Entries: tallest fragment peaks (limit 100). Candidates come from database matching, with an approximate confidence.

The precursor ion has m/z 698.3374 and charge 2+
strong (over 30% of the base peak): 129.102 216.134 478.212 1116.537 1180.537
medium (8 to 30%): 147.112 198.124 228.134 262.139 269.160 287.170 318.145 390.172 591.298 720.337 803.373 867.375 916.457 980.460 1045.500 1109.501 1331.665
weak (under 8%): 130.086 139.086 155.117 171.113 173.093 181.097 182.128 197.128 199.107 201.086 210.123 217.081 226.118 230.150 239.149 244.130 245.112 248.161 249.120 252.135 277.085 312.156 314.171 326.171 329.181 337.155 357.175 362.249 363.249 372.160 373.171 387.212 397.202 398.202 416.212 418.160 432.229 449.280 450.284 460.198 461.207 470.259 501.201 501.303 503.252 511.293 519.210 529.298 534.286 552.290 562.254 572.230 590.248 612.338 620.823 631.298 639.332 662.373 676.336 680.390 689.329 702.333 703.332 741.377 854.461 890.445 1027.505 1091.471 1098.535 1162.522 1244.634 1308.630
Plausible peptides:
  SKAELM(+15.99)EISEDK, 0.99
Modified residues: oxidation on M6
Calculated mass: 1394.6599 Da
Matched intensity: 78%
Neutral mass: 1394.660 Da
Peak annotations:
y1-18: 129.102
y1-17: 130.086
y1: 147.112
int AE-28: 173.093
b2-18: 198.124
b2-17: 199.107
int AE: 201.086
b2: 216.134
int SE: 217.081
y2-18: 244.130
y2-17: 245.112
y2: 262.139
b3-18: 269.160
int M(+15.99)E: 277.085
b3: 287.170
int AEL: 314.171
int KAE: 329.181
y3-18: 373.171
b4-18: 398.202
b4: 416.212
y4-18: 460.198
int AELM(+15.99): 461.207
y4: 478.212
a5: 501.303
b9^2: 503.252
int ELM(+15.99)E: 519.210
b5: 529.298
y5: 591.298
b6-64: 612.338
b6: 676.336
precursor-18^2: 689.329
y6-18: 702.333
y6: 720.337
b7-64: 741.377
y7-64: 803.373
b8-64: 854.461
y7: 867.375
y8-64: 916.457
y8: 980.460
y9-64: 1045.500
y9: 1109.501
y10-64: 1116.537
y10-18: 1162.522
y10: 1180.537
y11-64: 1244.634
y11: 1308.630

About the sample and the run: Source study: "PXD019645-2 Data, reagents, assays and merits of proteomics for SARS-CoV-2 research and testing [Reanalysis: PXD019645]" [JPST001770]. The sample was digested using trypsin. Instrument for these spectra: Orbitrap Fusion Lumos.